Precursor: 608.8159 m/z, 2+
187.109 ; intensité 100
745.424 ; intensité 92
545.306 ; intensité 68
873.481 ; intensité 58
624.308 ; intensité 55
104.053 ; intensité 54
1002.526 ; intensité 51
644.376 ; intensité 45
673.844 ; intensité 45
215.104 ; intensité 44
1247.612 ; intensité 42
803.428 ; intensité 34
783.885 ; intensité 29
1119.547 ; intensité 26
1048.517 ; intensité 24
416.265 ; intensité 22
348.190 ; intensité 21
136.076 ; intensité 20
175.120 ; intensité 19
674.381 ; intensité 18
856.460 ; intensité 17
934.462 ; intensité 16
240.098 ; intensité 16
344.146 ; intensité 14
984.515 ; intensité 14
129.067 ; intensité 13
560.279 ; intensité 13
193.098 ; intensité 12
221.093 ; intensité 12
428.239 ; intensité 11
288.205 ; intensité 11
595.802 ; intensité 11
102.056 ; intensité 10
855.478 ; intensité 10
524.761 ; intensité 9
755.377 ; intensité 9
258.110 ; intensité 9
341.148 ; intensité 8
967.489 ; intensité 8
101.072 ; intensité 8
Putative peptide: DVEQTVEQIR
Confidence: 99%
Alternative assignments: none in contention
Chemical formula: C50H85N15O20 | Precursor error: +6.3 ppm | Cleavages seen: 8 of 9 | Organism: Nitratidesulfovibrio vulgaris | Measured neutral mass: 1215.617 Da
Ion assignments: immonium Q (101.07) | immonium E (102.06) | y1 (175.12) | a2 (187.11) | b2 (215.10) | internal EQ-H2O (240.10) | internal EQ (258.11) | y2 (288.21) | b3 (344.15) | y3 (416.27) | y7-H2O^2 (428.24) | y4 (545.31) | y5 (644.38) | y6 (745.42) | y7-H2O (855.48) | y7-NH3 (856.46) | y7 (873.48) | y8-H2O (984.52) | y8 (1002.53)
Probably co-isolated: AGMGYVGAANMEELREK (3+, m/z 609.29): b2 (129.07) | y6 (803.43) | y8 (1048.52) | y9 (1119.55) | y11 (1247.61)

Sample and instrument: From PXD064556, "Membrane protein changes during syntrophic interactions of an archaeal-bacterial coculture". Organisms in this study: Nitratidesulfovibrio vulgaris str. Hildenborough and Methanococcus maripaludis S2. Proteolysis: trypsin. MS2 spectra: HCD, acquired on Orbitrap Exploris 480.